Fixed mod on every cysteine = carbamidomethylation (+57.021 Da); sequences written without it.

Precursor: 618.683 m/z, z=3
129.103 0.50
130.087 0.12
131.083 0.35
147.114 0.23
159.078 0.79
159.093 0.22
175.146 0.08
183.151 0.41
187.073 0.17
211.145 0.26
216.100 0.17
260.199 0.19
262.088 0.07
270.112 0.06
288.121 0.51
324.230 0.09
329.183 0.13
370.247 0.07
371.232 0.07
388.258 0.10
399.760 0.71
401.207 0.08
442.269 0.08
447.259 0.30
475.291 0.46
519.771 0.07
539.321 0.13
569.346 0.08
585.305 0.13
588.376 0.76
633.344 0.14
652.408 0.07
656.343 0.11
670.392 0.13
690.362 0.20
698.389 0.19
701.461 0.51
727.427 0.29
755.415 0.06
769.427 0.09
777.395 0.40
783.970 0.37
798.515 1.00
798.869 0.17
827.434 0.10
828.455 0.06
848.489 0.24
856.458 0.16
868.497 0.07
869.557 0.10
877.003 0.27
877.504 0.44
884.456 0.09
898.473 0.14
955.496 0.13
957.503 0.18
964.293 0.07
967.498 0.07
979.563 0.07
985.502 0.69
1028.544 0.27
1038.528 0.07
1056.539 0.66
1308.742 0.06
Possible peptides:
#1 TGEILRGEEAPLLSQLK | firm, 99%
Mods: none | Chemical formula: C81H140N22O27 | Source protein: ATP-dependent helicase brm (LOC113492515, A0A7E5VBY5) | Species: Trichoplusia ni | Observed mass: 1853.027 Da | Order not fixed by the main ion series: L5-R6, G7-E8
Labelled peaks:
798.52: y7
159.08: b2
588.38: y5
399.76: y7++
985.50: b9
1056.54: b10
701.46: y6
288.12: b3
129.10: y1-H2O
475.29: y4
877.50: y16++ isotope
183.15: int PL-CO
783.97: y14++
131.08: a2
727.43: y13++
1028.54: a10
877.00: y16++
211.15: int PL
848.49: y15++
147.11: y1
260.20: y2
957.50: a9
216.10: int SQ
187.07: int GE
856.46: b8
329.18: int LSQ
670.39: b6
539.32: int PLLSQ
130.09: y1-NH3
388.26: y3
869.56: y8
324.23: int PLL
401.21: b4
442.27: int LLSQ
652.41: int PLLSQL
371.23: y3-NH3
370.25: y3-H2O
519.77: b10-H2O++
1038.53: b10-H2O
967.50: b9-H2O
868.50: y16-NH3++
270.11: b3-H2O

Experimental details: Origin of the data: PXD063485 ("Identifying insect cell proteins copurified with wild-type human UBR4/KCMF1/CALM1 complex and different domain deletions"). Derived from Trichoplusia ni. Recorded for this sample: strain: High Five cells; material: purified recombinant human UBR4/KCMF1/CALM1 complex with copurified insect proteins; extract: HisTrap affinity and size-exclusion purification. Digest: trypsin. Mass spectrometer Orbitrap Exploris 480, fragmentation HCD.